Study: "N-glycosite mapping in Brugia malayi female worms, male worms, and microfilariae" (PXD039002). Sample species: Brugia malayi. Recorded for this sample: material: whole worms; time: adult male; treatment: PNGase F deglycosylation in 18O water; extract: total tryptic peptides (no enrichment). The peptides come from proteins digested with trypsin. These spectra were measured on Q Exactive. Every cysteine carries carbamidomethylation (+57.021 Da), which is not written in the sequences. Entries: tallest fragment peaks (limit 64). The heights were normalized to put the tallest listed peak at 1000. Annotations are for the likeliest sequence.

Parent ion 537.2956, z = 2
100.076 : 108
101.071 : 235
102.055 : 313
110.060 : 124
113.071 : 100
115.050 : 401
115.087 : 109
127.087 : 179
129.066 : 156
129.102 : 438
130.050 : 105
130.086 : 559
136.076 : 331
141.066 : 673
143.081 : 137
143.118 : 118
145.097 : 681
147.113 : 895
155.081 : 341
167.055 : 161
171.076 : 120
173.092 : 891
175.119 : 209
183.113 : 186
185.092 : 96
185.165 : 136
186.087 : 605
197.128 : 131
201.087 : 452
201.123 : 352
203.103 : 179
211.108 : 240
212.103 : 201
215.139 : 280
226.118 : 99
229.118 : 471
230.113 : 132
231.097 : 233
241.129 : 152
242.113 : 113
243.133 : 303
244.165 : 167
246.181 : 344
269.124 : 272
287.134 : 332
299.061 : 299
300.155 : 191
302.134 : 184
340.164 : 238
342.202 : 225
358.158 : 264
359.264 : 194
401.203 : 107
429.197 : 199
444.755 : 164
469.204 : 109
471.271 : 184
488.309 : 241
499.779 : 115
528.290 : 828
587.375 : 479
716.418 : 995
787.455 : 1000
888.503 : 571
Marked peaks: y_1 (147.113), y_2 (246.181), y_3 (359.264), y_4 (488.309), y_5 (587.375), y_6 (716.418), y_7 (787.455), y_8 (888.503), y_8 2+ (444.755), b_2 (115.050), b_3 (186.087), b_4 (287.134), y_1-H2O (129.102), y_1-NH3 (130.086), y_9-H2O 2+ (471.271), y_10-H2O 2+ (499.779), b_4-H2O (269.124), b_5-H2O (340.164), b_6-H2O (469.204), precursor-H2O 2+ (528.290), GA-CO internal (101.071), GA internal (129.066), AT-CO internal (145.097), AT-H2O internal (155.081), AT internal (173.092), AE internal (201.087), EV-CO internal (201.123), EV-H2O internal (211.108), GAT-H2O internal (212.103), EL-CO internal (215.139), EV internal (229.118), GAT internal (230.113), EL internal (243.133), AEV internal (300.155), TAE internal (302.134), VEL internal (342.202), EVE internal (358.158), TAEV internal (401.203), AEVE internal (429.197), immonium E (102.055)
Sequence: GGATAEVELVK (secure)
Mods: none
Chemical formula: C46H80N12O17
Mass error: +0.2 ppm
Intensity explained: 78%
Cleavages seen: 9 of 10
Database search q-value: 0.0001
Stretches of unproven order: none